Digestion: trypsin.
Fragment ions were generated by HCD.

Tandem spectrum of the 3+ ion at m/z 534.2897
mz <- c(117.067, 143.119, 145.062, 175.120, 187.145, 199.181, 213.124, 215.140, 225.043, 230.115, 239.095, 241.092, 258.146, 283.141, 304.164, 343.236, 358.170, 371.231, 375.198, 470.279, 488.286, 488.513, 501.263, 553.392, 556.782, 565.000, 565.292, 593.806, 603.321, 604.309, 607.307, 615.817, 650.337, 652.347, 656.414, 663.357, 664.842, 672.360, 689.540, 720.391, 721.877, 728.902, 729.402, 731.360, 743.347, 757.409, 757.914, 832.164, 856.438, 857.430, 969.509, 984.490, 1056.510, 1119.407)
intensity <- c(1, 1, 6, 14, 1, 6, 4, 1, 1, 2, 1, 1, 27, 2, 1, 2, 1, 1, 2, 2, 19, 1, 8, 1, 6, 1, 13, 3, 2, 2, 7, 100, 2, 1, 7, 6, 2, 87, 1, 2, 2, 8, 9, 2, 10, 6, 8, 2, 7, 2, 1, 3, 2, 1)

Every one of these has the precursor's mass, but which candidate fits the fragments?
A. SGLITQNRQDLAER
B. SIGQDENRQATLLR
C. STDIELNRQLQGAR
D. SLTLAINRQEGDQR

SGLITQNRQDLAER, listed as A.

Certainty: 99%
Fragment matches: 175.120 -> y1 | 304.164 -> y2 | 375.198 -> y3 | 488.286 -> y4 | 501.263 -> y8²⁺ | 565.292 -> y9²⁺ | 615.817 -> y10²⁺ | 672.360 -> y11²⁺ | 728.902 -> y12²⁺ | 757.409 -> y13²⁺ | 145.062 -> b2 | 258.146 -> b3 | 371.231 -> b4 | 470.279 -> y4-H2O | 984.490 -> y8-NH3 | 556.782 -> y9-NH3²⁺ | 607.307 -> y10-NH3²⁺ | 663.357 -> y11-H2O²⁺ | 720.391 -> y12-NH3²⁺ | 117.067 -> a2 | 343.236 -> a4 | 187.145 -> IT-CO internal | 215.140 -> IT internal | 230.115 -> TQ internal | 729.402 -> y12²⁺ 13C | 757.914 -> y13²⁺ 13C